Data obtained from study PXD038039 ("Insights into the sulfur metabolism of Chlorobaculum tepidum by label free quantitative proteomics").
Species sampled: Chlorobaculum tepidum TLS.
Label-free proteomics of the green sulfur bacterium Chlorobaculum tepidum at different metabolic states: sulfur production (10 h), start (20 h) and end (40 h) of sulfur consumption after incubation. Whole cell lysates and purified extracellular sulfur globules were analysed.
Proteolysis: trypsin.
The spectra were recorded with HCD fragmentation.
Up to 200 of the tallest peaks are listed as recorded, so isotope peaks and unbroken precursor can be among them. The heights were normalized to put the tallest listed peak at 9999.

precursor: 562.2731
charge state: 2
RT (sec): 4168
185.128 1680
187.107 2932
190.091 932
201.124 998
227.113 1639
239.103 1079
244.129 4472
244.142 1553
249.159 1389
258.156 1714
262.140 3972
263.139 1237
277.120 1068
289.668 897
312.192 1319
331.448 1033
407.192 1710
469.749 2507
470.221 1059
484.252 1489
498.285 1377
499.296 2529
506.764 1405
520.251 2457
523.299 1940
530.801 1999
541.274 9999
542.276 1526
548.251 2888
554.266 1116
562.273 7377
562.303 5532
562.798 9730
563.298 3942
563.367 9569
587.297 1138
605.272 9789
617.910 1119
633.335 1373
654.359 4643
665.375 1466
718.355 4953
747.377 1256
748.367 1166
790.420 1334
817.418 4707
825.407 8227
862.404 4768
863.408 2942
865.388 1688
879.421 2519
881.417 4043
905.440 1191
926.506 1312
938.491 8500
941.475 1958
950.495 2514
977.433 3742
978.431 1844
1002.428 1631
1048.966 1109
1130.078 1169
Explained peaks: 262.140 -> y2; 244.142 -> b2; 520.251 -> b4; 633.335 -> b5; 747.377 -> b6; 862.404 -> b7; 977.433 -> b8; 244.129 -> y2-H2O; 227.113 -> b2-NH3; 562.273 -> prec 2+; 863.408 -> b7 13C; 978.431 -> b8 13C
Assignment: SRFELNDDK, 99%
Theoretical neutral mass: 1122.5306 Da
Mass error: +1.0 ppm
Explained intensity: 21%
Bond coverage: 6 of 8
Species: Chlorobaculum tepidum
Precursor neutral mass: 1122.532 Da
Specificity: one end was not made by the enzyme
Residues whose order the peaks leave open: S1-R2, F3-E4